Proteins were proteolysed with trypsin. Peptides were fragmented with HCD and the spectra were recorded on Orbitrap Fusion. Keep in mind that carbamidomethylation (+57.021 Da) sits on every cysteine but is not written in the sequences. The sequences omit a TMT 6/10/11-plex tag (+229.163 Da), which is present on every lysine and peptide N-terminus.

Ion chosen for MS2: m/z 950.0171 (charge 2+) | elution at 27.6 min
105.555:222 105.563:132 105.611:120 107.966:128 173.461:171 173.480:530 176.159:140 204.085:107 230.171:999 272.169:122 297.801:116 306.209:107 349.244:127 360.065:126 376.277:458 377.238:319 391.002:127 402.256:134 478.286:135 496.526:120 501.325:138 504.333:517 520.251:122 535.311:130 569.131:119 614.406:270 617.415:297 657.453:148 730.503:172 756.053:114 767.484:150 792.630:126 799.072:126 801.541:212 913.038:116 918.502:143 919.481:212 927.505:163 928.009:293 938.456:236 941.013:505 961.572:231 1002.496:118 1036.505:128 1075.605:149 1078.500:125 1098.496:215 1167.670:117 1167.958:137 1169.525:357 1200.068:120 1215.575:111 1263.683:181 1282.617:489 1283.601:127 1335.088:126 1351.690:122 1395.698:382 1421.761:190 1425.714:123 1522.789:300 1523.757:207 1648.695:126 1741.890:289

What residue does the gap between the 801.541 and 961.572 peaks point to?
Gap of 160.031 observed, consistent with residue mass 160.031 for cysteine (C) with carbamidomethylation.

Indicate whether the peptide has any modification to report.
No reportable modification.

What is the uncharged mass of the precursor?
1898.020 Da, the result of (m/z minus 1.00728) times 2.

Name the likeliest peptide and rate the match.
FTGTGMNCALLQK
Assignment confidence: 99%

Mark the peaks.
230.17 intact tag | 349.24 a1 | 376.28 y1 | 377.24 b1 | 478.29 b2 | 504.33 y2 | 535.31 b3 | 617.42 y3 | 730.50 y4 | 801.54 y5 | 938.46 b7 | 941.01 parent-H2O^2 | 961.57 y6 | 1075.61 y7 | 1098.50 b8 | 1169.53 b9 | 1263.68 y9 | 1282.62 b10 | 1395.70 b11 | 1421.76 y11 | 1522.79 y12 | 1523.76 b12

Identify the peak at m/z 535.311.
m/z 535.311 is due to b3, that is, the first 3 residues (FTG), charge 1+.

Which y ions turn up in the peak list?
y1, y2, y3, y4, y5, y6, y7, y9, y11 and y12.

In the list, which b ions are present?
b1, b2, b3, b7, b8, b9, b10, b11 and b12.

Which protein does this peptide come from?
Pherophorin domain-containing protein (CHLRE_11g468800v5, A0A2K3D874), residues 228 to 240.